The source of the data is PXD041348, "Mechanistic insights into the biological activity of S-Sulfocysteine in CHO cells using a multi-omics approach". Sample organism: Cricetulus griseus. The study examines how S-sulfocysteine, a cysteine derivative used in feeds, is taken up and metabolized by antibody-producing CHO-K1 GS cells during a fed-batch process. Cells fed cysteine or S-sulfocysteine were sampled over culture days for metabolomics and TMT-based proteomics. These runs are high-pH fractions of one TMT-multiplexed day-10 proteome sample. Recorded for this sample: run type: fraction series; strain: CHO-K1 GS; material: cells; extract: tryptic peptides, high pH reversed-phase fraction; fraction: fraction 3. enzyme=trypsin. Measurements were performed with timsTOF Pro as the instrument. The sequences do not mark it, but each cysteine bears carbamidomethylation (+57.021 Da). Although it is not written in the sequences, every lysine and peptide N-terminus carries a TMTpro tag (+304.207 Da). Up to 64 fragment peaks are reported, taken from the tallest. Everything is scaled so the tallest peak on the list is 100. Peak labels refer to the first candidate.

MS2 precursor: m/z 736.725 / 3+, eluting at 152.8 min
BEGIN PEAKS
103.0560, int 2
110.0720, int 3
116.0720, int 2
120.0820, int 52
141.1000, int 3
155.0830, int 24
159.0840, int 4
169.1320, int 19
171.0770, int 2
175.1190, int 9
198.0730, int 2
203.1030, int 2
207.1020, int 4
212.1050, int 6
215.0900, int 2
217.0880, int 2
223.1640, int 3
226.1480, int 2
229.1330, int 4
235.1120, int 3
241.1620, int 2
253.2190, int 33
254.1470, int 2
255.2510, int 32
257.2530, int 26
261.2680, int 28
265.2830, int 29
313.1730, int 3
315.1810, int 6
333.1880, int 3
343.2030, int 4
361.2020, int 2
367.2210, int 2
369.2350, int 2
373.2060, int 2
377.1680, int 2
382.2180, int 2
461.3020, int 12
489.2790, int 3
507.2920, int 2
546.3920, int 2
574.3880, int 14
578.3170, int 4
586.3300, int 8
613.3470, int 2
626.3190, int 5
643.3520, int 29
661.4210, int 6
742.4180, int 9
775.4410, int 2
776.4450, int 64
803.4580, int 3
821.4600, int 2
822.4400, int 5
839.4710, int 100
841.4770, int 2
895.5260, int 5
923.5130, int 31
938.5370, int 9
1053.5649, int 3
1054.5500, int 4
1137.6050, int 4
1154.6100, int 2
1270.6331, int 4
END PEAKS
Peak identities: y1 = 175.1190, y3 = 333.1880, y5 = 489.2790, y6 = 586.3300, y7 = 643.3520, y8 = 742.4180, y9 = 839.4710, y10 = 938.5370, y11 = 1053.5649, y12 = 1154.6100, b2 = 461.3020, b3 = 574.3880, b4 = 661.4210, b5 = 776.4450, b6 = 923.5130, b7 = 1054.5500, b9 = 1270.6331, y3-18 = 315.1810, y7-17 = 626.3190, y7-18^2 = 313.1730, y9-18 = 821.4600, y9-17 = 822.4400, b8-18 = 1137.6050, a3 = 546.3920, int GP = 155.0830, int PVG = 254.1470, int PVGPGV = 507.2920, F immonium = 120.0820
Shortlist: {"GVLSDFMTDVPVGPGVASR": "high, 99%"}
Chemical formula: C91[13C]7H159N23[15N]2O30S | Cleavages seen: 15 of 18 | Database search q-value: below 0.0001 | Observed mass: 2207.153 Da